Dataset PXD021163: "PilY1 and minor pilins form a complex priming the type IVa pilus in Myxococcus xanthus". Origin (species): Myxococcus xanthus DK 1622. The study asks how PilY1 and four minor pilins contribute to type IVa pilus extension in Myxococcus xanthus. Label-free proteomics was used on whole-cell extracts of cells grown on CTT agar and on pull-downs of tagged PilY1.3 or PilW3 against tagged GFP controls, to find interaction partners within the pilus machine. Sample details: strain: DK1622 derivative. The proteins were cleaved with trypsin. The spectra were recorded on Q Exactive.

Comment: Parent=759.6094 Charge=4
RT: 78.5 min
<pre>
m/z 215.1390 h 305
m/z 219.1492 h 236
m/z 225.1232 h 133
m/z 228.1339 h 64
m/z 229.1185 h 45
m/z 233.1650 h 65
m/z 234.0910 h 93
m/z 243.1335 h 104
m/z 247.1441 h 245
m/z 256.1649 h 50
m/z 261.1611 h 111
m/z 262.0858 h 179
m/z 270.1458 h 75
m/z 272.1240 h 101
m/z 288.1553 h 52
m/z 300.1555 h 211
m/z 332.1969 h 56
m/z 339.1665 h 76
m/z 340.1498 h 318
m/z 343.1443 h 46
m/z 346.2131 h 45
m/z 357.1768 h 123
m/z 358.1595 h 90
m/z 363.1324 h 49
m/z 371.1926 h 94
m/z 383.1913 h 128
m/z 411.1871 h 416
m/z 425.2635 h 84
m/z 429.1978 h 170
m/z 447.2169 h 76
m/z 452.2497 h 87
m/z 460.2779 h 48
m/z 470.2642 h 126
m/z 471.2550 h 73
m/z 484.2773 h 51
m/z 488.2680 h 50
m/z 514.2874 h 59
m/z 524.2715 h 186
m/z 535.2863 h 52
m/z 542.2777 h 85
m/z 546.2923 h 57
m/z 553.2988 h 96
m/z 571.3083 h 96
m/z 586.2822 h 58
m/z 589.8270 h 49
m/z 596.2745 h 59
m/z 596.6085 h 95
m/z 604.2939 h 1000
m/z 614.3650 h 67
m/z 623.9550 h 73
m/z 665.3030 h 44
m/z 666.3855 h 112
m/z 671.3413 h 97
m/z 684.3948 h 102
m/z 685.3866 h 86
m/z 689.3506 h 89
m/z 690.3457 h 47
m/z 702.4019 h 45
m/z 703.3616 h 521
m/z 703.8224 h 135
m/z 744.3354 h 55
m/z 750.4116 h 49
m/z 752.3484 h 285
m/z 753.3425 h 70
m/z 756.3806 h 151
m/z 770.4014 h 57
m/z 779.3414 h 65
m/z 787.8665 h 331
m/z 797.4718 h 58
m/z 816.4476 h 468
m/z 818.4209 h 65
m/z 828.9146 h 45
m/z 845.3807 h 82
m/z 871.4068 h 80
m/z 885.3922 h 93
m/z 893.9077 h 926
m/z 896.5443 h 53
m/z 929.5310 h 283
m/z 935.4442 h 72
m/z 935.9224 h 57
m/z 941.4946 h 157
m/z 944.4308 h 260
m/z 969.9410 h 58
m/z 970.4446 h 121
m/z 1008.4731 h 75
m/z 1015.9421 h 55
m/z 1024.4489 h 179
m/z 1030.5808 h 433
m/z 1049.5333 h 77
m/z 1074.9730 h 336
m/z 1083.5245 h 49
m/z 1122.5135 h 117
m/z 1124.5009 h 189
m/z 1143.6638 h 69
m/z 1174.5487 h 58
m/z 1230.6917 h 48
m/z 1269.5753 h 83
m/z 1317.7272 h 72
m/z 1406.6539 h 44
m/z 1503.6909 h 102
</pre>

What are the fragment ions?
215.1390 -> a(2); 219.1492 -> FV-CO internal; 225.1232 -> b(2)-H2O; 229.1185 -> y(5)^3; 233.1650 -> LF-CO internal; 234.0910 -> TC(+57.02)-CO internal; 243.1335 -> b(2); 247.1441 -> FV internal; 261.1611 -> LF internal; 262.0858 -> TC(+57.02) internal; 300.1555 -> LDA internal; 332.1969 -> ALF internal; 340.1498 -> b(3)-H2O; 346.2131 -> FVV internal; 358.1595 -> b(3); 363.1324 -> TC(+57.02)T internal; 411.1871 -> b(4)-H2O; 425.2635 -> y(3); 429.1978 -> b(4); 514.2874 -> a(5); 524.2715 -> b(5)-H2O; 542.2777 -> b(5); 596.2745 -> y(15)^3; 596.6085 -> y(15)^3 M+1; 665.3030 -> PDAPHF internal; 671.3413 -> b(6)-H2O; 689.3506 -> b(6); 703.8224 -> y(11)^2; 752.3484 -> y(12)^2; 756.3806 -> y(6); 770.4014 -> b(7)-H2O; 787.8665 -> y(13)^2; 845.3807 -> y(14)^2; 871.4068 -> y(7); 885.3922 -> y(15)-NH3^2; 893.9077 -> y(15)^2; 935.9224 -> y(16)-NH3^2; 944.4308 -> y(16)^2; 1008.4731 -> y(8); 1015.9421 -> y(17)-NH3^2; 1024.4489 -> y(17)^2; 1074.9730 -> y(18)^2; 1122.5135 -> y(9); 1124.5009 -> y(19)^2; 1269.5753 -> y(10); 1503.6909 -> y(12)

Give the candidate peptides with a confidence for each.
ELDALFVVTC(+57.02)TPDAPHFNHDAMELHR
Reliability: 99%
Further peaks fit a co-eluting peptide: SLSSLTLLVPSDASK [z=2] - 288.1553 -> b(3); 488.2680 -> b(5); 604.2939 -> y(6); 702.4019 -> b(7); 703.3616 -> y(7); 816.4476 -> y(8); 929.5310 -> y(9); 1030.5808 -> y(10); 1143.6638 -> y(11); 1230.6917 -> y(12); 1317.7272 -> y(13)